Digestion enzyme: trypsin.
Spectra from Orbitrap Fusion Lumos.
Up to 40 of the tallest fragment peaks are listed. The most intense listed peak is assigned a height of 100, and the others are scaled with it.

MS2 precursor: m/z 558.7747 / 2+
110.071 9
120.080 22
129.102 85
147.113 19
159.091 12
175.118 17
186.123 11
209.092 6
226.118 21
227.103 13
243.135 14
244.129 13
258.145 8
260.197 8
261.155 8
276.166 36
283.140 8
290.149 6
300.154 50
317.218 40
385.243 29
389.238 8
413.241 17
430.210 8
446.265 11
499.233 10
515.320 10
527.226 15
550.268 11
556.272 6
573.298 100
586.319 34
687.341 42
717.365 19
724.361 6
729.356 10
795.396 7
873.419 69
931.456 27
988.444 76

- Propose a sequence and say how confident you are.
  KDWNPAETR, near certain, 99%

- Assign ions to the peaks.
  573.298: y5 | 988.444: y8 | 873.419: y7 | 687.341: y6 | 276.166: y2 | 226.118: b2-H2O | 175.118: y1 | 527.226: b4-NH3 | 244.129: b2 | 227.103: b2-NH3 | 159.091: imm. W | 283.140: internal NPA | 430.210: b3 | 556.272: y5-NH3

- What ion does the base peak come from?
  The signal at m/z 573.298 corresponds to y5, namely the last 5 residues (PAETR), charge 1+.

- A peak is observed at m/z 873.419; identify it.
  The ion at m/z 873.419 is y7, corresponding to the last 7 residues (WNPAETR), charge 1+.

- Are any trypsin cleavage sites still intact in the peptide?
  1, C-terminal to K1.